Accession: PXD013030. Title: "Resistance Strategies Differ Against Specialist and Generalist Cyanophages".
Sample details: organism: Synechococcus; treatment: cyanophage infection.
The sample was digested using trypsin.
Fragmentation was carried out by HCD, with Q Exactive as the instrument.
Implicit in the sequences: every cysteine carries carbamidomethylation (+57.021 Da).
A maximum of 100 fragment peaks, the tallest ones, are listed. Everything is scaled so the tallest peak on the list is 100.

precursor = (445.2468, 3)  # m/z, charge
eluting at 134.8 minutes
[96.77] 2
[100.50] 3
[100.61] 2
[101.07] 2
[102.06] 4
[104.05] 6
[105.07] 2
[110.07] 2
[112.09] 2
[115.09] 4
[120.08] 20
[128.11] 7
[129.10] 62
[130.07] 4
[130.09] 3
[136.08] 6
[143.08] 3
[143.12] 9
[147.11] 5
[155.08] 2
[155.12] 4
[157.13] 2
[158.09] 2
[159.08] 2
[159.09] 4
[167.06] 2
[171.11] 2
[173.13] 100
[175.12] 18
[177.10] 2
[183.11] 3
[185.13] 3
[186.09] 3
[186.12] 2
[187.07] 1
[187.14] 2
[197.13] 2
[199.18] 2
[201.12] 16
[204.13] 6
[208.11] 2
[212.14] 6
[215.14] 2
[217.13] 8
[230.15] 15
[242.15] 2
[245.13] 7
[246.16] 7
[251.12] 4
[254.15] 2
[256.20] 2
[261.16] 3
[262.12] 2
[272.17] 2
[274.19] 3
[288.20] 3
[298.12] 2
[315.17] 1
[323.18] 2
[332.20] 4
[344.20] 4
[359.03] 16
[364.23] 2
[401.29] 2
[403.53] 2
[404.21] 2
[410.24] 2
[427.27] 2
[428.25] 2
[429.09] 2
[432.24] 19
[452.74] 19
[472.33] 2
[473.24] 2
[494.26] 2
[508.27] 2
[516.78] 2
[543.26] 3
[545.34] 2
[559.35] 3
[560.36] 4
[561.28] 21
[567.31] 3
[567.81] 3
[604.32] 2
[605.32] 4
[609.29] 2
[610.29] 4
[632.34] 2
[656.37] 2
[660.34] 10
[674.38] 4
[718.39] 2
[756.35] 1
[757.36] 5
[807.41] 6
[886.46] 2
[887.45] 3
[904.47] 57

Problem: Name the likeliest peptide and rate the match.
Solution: SITKPFVEWAR
ID confidence: 99%

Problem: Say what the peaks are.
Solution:
y1: 175.12
y2: 246.16
y3: 432.24
y4: 561.28
y5: 660.34
y6: 807.41
y6++: 404.21
y7: 904.47
y7++: 452.74
y8++: 516.78
y9++: 567.31
b2: 201.12
b6: 674.38
y1-NH3: 158.09
y3-NH3++: 208.11
y4-H2O: 543.26
y7-H2O: 886.46
y8-NH3++: 508.27
b2-H2O: 183.11
a2: 173.13
internal IT-CO: 187.14
internal IT-H2O: 197.13
internal TK-H2O: 212.14
internal IT: 215.14
internal PF-CO: 217.13
internal TK: 230.15
internal PF: 245.13
internal PFV: 344.20
internal PFVE: 473.24
E immonium: 102.06
R-NH3 immonium: 112.09
F immonium: 120.08
W immonium: 159.09
y9++ iso1: 567.81

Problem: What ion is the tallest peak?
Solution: m/z 173.13 corresponds to a2, i.e. the first 2 residues (SI), charge 1+, minus CO.

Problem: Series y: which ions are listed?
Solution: y1, y2, y3, y4, y5, y6, y7, y8 and y9.

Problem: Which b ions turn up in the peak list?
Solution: b2 and b6.